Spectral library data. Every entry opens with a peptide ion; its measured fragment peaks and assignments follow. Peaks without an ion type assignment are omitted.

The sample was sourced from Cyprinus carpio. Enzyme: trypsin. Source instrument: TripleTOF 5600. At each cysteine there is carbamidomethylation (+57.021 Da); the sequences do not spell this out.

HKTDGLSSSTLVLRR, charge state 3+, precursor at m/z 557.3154
702.892 Th, 100 <y13++>
594.856 Th, 59 <y11++>
766.942 Th, 43 <y14++>
110.071 Th, 36 <imm(H)>
652.375 Th, 27 <y12++>
693.895 Th, 21 <y13-H2O++>
1001.570 Th, 19 <y9-NH3+>
551.312 Th, 16 <precursor-H2O+++>
175.116 Th, 15 <y1+>
248.148 Th, 13 <b2-H2O+>
526.343 Th, 13 <y4-NH3+>
758.414 Th, 13 <y14-NH3++>
827.511 Th, 13 <y7-NH3+>
914.541 Th, 12 <y8-NH3+>
739.359 Th, 10 <b7+>
1018.606 Th, 8 <y9+>
171.114 Th, 6 <GL internal>
Reliability: confident, 99%